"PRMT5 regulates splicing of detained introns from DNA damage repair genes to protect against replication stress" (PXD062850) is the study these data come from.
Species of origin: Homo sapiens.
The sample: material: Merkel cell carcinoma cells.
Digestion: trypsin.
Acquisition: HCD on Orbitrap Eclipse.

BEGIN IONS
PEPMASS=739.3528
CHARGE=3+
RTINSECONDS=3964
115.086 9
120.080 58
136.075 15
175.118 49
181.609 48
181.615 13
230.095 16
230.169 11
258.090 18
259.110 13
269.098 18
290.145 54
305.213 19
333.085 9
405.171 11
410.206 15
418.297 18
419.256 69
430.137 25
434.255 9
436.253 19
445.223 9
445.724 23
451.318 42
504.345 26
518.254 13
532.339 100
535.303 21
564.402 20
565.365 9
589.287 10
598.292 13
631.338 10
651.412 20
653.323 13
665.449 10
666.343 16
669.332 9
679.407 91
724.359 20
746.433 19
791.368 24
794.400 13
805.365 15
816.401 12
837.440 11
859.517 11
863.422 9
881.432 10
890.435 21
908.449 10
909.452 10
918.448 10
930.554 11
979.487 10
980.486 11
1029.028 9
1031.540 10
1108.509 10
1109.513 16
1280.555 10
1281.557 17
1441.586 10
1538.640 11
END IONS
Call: (tmtpro)-NLFPC(cam)GDSMVC(cam)IIDDR - firm
Modifications: a TMTpro tag on the N-terminus, carbamidomethylation on C5 and carbamidomethylation on C11
Chemical formula: C87[13C]7H151N23[15N]2O30S3
Theoretical neutral mass: 2215.0396 Da
Error: -1.4 ppm
Backbone bonds with an ion: 12 of 15
From protein: RNA polymerase II subunit A C-terminal domain phosphatase (CTDP1, Q9Y5B0)
Species: Homo sapiens
What each peak is: 120.08 immonium F, 175.12 y1, 230.10 internal-PC(cam)-CO, 258.09 internal-PC(cam), 290.15 y2, 305.21 tag ion, 333.09 internal-C(cam)GD, 405.17 y3, 419.26 b1, 430.14 internal-PC(cam)GD, 445.72 y7++, 504.35 a2, 518.25 y4, 532.34 b2, 631.34 y5, 651.41 a3, 679.41 b3, 791.37 y6, 890.44 y7, 1108.51 y9, 1280.56 y11